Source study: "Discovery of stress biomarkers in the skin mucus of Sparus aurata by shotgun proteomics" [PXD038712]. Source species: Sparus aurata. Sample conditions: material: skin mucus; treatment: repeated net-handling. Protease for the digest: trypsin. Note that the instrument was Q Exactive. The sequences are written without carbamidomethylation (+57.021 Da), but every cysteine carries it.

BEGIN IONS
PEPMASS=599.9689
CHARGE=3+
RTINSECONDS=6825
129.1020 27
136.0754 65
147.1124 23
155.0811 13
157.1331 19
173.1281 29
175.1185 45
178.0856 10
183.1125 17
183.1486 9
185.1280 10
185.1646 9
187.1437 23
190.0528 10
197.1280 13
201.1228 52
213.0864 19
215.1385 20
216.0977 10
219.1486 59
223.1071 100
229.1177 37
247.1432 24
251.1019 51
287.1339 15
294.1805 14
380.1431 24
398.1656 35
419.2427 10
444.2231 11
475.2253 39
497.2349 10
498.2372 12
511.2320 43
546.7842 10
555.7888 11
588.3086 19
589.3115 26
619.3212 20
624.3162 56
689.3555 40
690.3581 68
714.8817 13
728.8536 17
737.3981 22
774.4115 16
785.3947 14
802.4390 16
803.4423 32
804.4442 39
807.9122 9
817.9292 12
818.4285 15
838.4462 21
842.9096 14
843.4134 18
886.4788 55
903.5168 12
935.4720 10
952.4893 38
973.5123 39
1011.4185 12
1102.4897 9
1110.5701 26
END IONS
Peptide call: LDLSCVHSPAVAELMR
Match confidence: 95%
Modifications: only the fixed ones; Chemical formula: C76H128N22O24S2; Mass error: -3.6 ppm; Explained intensity: 23%; Bonds covered: 9 of 15; Protein match: Nucleolar protein 58 (NOP58, A0A671Z2C6); Protein's organism: Sparus aurata; Neutral mass: 1796.885 Da; Order taken from the database: S4-V6, P9-V11, A12-E13, L14-M15
Ions assigned: y1 at 175.1185, a2 at 201.1228, b2 at 229.1177, y3 at 419.2427, y10-18(2+) at 546.7842, y10(2+) at 555.7888, y5 at 619.3212, y13(2+) at 728.8536, y14(2+) at 785.3947, y15(2+) at 842.9096, y15(2+) 13C at 843.4134, y8 at 886.4788, y9 at 973.5123, y10 at 1110.5701
Looks chimeric with: VFNTIIGCFK [z=2] - y1 at 147.1124, b2 at 247.1432, y2 at 294.1805, y4 at 511.2320, y5 at 624.3162, y6 at 737.3981, y7 at 838.4462, y8 at 952.4893